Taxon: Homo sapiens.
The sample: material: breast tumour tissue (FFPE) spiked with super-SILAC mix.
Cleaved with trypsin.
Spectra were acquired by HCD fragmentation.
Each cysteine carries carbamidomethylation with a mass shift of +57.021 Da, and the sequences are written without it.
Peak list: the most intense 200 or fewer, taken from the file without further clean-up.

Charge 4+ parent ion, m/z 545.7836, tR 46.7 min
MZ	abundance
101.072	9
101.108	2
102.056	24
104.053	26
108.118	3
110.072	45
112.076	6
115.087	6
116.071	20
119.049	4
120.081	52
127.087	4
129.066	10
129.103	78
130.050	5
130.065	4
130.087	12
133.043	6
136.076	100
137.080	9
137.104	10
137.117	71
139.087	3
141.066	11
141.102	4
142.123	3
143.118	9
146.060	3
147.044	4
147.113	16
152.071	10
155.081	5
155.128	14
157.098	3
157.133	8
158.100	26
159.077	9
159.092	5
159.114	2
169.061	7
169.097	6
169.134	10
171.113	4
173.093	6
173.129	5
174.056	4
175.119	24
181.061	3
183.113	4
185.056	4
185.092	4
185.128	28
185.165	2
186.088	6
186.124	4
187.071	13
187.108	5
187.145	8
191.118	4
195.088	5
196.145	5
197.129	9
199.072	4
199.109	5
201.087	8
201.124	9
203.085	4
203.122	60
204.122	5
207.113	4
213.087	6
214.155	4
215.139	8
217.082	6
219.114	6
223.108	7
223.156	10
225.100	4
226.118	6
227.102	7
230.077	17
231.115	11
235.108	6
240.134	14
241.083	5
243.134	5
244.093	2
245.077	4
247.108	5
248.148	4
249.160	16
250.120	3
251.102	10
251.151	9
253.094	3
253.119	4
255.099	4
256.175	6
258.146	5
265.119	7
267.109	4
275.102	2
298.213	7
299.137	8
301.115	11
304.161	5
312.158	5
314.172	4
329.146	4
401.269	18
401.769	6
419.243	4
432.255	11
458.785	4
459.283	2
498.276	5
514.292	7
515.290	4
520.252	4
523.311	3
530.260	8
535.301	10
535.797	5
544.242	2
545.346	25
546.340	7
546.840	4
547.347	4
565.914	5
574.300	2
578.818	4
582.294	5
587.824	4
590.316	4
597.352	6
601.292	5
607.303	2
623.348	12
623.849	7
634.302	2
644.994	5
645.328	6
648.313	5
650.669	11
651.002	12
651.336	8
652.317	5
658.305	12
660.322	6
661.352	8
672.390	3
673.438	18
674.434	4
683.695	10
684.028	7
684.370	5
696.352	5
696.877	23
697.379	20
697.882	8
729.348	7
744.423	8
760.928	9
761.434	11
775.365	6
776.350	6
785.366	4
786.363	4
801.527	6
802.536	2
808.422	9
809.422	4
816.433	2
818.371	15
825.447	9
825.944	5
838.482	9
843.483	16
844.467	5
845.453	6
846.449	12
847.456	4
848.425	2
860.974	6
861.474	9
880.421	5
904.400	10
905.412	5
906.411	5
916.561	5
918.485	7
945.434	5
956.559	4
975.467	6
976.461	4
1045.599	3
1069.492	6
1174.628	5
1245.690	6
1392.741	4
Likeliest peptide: MVNDAEKFAEEDKKLKER
Assignment confidence: 99%
Could also be: none
Formula: C93H154N26O32S | Mass error: +5.0 ppm | Share of listed intensity explained: 28% | Bond coverage: 16 of 17 | Protein's organism: Homo sapiens | Measured neutral mass: 2179.105 Da
Identified fragments: 203.122: a2 | 120.081: immonium F | 104.053: immonium M | 102.056: immonium E | 175.119: y1 | 696.877: y11++ | 697.379: y11++ isotope | 673.438: y5 | 401.269: y6++ | 623.348: y10++ | 651.002: y16+++ isotope | 231.115: b2 | 650.669: y16+++ | 761.434: y12++ isotope | 432.255: y3 | 301.115: int. NDA | 683.695: y17+++ | 760.928: y12++ | 861.474: y14++ isotope | 825.447: y13++ | 651.336: y16+++ 2nd isotope | 697.882: y11++ 2nd isotope | 684.028: y17+++ isotope | 623.849: y10++ isotope | 918.485: y15++ | 514.292: y8-H2O++ | 801.527: y6 | 860.974: y14++ | 401.769: y6++ isotope | 1245.690: y10 | 304.161: y2 | 916.561: y7 | 1174.628: y9 | 825.944: y13++ isotope | 587.824: y9++ | 578.818: y9-H2O++ | 1392.741: y11 | 458.785: y7++ | 329.146: int. VND | 1045.599: y8 | 523.311: y8++ | 101.108: immonium K | 816.433: y13-H2O++ | 459.283: y7++ isotope | 802.536: y6 isotope